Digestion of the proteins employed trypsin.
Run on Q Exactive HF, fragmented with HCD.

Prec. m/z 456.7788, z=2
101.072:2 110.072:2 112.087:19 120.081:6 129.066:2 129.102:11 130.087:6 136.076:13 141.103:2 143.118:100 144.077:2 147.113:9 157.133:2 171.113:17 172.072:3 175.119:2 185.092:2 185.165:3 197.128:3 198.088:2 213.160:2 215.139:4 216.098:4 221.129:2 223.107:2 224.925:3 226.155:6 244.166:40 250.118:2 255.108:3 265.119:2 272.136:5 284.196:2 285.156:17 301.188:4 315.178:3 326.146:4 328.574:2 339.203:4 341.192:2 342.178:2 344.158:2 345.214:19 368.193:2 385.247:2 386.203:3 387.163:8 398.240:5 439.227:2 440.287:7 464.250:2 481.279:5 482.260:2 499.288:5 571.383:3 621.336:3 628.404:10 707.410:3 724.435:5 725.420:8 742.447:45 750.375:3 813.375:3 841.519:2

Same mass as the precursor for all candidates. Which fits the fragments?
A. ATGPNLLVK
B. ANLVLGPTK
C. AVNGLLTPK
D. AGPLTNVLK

It's C: AVNGLLTPK. Matching the b and y ions to the spectrum gives 2 for A, 4 for B, 10 for C and 4 for D.

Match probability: 99%
Annotation: 129.102: y1-H2O, 130.087: y1-NH3, 143.118: a2, 144.077: internal NG-CO, 147.113: y1, 171.113: b2, 172.072: internal NG, 197.128: internal LT-H2O, 215.139: internal LT, 226.155: y2-H2O, 244.166: y2, 284.196: internal GLL, 285.156: b3, 342.178: b4, 345.214: y3, 385.247: internal GLLT, 398.240: internal NGLL, 440.287: y4-H2O, 571.383: y5, 628.404: y6, 724.435: y7-H2O, 725.420: y7-NH3, 742.447: y7, 841.519: y8